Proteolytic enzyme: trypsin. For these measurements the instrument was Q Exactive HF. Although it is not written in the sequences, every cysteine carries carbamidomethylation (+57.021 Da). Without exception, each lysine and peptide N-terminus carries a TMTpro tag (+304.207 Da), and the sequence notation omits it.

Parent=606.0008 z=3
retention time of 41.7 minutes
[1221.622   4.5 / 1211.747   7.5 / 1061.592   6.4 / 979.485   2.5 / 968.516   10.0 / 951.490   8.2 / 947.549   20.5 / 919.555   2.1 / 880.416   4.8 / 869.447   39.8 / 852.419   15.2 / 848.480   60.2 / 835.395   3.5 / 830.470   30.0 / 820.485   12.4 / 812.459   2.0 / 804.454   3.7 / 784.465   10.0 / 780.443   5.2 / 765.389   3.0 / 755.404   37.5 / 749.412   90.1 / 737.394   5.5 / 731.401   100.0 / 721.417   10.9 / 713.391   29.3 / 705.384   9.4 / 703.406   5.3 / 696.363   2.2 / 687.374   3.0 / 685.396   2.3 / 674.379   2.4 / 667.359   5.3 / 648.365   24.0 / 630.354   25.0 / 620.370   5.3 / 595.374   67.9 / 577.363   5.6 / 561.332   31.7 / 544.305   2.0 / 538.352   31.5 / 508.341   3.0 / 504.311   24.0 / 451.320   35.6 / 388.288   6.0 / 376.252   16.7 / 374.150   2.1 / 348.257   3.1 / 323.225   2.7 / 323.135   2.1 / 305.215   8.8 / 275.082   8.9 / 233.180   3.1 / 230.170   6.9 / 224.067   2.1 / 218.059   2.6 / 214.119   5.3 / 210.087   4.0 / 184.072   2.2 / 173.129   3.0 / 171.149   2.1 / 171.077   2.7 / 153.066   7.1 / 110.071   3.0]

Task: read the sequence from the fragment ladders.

Precursor m/z 606.0008, charge 3+, neutral mass 1814.981 Da.

The y series goes from the C-terminus, and its starting value is water plus a proton (19.018):
y1 451.320: +432.302 = K(+304.21)
y2 538.352: +87.032 = S
y3 595.374: +57.022 = G
y4 755.404: +160.030 = C(+57.02)
y5 869.447: +114.043 = N
y6 968.516: +99.069 = V
From the last y ion to the intact peptide (MH+): 847.47 = a stretch that the mass alone does not identify

The b ions, taken from the N-terminus, build up from a proton (1.007):
b1 376.252: +375.245 = A with the terminal +304.21
b2 504.311: +128.059 = Q
b3 561.332: +57.021 = G
b4 648.365: +87.033 = S
b5 749.412: +101.047 = T
b6 848.480: +99.068 = V
b7 947.549: +99.069 = V
b8 1061.592: +114.043 = N
b9 1221.622: +160.030 = C(+57.02)
Between the last b ion and the whole peptide (MH+ - H2O): 576.36 = a stretch that the mass alone does not identify

Match: AQGSTVVNCGSK, calculated mass 1814.981 Da.

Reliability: confident, 99%
Interpreted peaks:
mz,ion
451.320,y1
538.352,y2
595.374,y3
755.404,y4
869.447,y5
968.516,y6
376.252,b1
504.311,b2
561.332,b3
648.365,b4
749.412,b5
848.480,b6
947.549,b7
1061.592,b8
1221.622,b9
577.363,y3-H2O
737.394,y4-H2O
852.419,y5-NH3
951.490,y6-NH3
544.305,b3-NH3
630.354,b4-H2O
731.401,b5-H2O
830.470,b6-H2O
348.257,a1
620.370,a4
721.417,a5
820.485,a6
919.555,a7
214.119,internal VN
218.059,internal CG
275.082,internal NC
374.150,internal VNC
305.215,intact tag